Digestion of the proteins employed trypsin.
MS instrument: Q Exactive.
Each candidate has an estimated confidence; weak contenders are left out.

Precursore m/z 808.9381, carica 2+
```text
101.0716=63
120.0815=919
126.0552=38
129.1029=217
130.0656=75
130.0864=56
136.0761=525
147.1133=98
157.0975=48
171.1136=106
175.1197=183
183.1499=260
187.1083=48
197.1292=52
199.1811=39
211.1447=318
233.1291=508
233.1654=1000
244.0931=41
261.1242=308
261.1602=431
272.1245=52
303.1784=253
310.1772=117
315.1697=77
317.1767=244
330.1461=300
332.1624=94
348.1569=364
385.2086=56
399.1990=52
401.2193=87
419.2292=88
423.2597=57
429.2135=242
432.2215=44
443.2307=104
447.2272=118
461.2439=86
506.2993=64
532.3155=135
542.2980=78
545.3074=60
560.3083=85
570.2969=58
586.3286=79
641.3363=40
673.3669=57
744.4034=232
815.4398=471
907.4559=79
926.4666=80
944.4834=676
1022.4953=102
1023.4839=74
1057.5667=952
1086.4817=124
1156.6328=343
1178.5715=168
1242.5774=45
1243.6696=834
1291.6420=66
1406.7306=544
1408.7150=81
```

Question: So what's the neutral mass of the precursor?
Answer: Result 1615.862 Da; calc: (m/z − 1.00728) × 2.

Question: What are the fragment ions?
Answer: imm(Q) 101.0716, imm(Y) 136.0761, y1 175.1197, a2 183.1499, internal-SV 187.1083, b2 211.1447, internal-PY-CO 233.1291, internal-PY 261.1242, internal-EAA 272.1245, y3 303.1784, internal-PYS-H2O 330.1461, internal-PYS 348.1569, internal-IEAA 385.2086, y4 432.2215, b4-H2O 443.2307, internal-PYSV 447.2272, b4 461.2439, a5 532.3155, b5-H2O 542.2980, y5 545.3074, b5 560.3083, y6 673.3669, y7 744.4034, y8 815.4398, y9-H2O 926.4666, y9 944.4834, y10 1057.5667, y11 1156.6328, y12 1243.6696, y13 1406.7306

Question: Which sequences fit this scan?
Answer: IPYSVIEAAQLEGAR (confidence 99%)
Probably mixed in: FIIGVDSDQAM[Oxidation]LYK, charge 2, m/z 808.41; its peaks: y1 147.1133, b2 261.1602, y2 310.1772, y3 423.2597, y4 570.2969, y5 641.3363, y9 1086.4817, y11 1242.5774